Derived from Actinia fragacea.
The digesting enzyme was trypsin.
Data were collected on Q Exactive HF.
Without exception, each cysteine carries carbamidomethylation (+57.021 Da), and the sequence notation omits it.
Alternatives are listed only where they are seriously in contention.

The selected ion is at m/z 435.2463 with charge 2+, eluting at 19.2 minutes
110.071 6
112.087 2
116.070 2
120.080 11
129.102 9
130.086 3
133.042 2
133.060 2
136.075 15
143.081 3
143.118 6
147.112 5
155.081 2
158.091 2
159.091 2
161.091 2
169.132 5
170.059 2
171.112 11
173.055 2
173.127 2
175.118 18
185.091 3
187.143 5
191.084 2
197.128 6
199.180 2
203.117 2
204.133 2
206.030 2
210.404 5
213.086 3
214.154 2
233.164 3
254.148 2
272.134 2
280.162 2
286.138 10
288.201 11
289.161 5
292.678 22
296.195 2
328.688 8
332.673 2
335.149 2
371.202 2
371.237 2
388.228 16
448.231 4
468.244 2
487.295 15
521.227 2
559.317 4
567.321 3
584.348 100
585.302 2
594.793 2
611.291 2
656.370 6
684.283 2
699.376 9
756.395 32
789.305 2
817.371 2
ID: IGDPVVNR (near certain)
Mods: none
Chemical formula: C37H64N12O12
Precursor error: +1.6 ppm
Matched intensity: 65%
Cleavages seen: 7 of 7
Source protein: Heat shock 70 kDa protein 4-like isoform X1 (LOC116299018, A0A6P8I4K5)
Neutral mass: 868.478 Da
Order taken from the database: none
Explained peaks: 112.087 [immonium R-NH3], 143.118 [a2], 158.091 [y1-NH3], 169.132 [internal PV-CO], 171.112 [b2], 173.055 [internal GD], 175.118 [y1], 185.091 [internal DP-CO], 197.128 [internal PV], 213.086 [internal DP], 272.134 [y2-NH3], 286.138 [b3], 289.161 [y2], 292.678 [y5 2+], 296.195 [internal PVV], 371.202 [y3-NH3], 388.228 [y3], 487.295 [y4], 567.321 [y5-NH3], 584.348 [y5], 699.376 [y6], 756.395 [y7]